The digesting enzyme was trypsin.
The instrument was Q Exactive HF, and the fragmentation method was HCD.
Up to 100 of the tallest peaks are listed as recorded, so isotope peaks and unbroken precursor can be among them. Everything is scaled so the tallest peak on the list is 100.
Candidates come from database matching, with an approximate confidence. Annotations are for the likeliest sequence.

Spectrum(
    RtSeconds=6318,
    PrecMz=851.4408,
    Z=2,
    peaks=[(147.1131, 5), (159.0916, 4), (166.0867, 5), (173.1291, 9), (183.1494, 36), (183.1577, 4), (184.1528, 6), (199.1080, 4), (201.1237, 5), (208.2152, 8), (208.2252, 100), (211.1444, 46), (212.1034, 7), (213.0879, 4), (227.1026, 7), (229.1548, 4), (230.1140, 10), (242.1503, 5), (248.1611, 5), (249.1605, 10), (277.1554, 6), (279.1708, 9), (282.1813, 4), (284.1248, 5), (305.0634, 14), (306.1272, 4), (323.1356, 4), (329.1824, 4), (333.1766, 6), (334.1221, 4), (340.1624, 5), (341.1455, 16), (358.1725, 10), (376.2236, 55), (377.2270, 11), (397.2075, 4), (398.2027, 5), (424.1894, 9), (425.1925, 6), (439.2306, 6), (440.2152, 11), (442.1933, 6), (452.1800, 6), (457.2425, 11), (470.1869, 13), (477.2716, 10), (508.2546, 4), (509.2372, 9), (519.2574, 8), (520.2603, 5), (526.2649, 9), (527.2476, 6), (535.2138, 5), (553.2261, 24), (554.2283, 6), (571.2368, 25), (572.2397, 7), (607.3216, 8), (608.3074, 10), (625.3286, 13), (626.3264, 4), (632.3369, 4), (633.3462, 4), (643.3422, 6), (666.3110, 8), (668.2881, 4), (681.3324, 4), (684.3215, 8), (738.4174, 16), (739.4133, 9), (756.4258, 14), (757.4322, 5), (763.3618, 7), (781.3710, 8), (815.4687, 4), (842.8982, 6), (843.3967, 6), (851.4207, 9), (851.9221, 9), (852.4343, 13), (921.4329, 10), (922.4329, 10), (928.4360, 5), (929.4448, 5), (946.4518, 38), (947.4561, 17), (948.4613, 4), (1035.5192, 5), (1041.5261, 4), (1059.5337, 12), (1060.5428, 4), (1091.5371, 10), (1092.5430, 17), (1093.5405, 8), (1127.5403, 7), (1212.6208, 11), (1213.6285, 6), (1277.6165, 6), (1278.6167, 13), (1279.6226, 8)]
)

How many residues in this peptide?
The peptide is 16 residues long.

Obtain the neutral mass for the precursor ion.
1700.867 Da, the result of (m/z minus 1.00728) times 2.

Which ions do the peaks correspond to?
y1 166.0867
b2-H2O 212.1034
b2-NH3 213.0879
b2 230.1140
y2 279.1708
internal PEG 284.1248
internal TQV 329.1824
b3-H2O 340.1624
b3-NH3 341.1455
b3 358.1725
y3 376.2236
y3 isotope 377.2270
internal LPEG 397.2075
b4-H2O 439.2306
b4-NH3 440.2152
b4 457.2425
internal PEGGE 470.1869
y4 477.2716
b5-H2O 526.2649
b5-NH3 527.2476
internal PEGGET 571.2368
internal PEGGET isotope 572.2397
b6-H2O 625.3286
b6-H2O isotope 626.3264
b6 643.3422
b7-H2O 738.4174
b7 756.4258
b7 isotope 757.4322
y9-H2O 928.4360
y9-H2O isotope 929.4448
y9 946.4518
y9 isotope 947.4561
y9 2nd isotope 948.4613
y10-H2O 1041.5261
y10 1059.5337
y10 isotope 1060.5428

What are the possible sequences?
QTQVSVLPEGGETPLF
Est. probability: 99%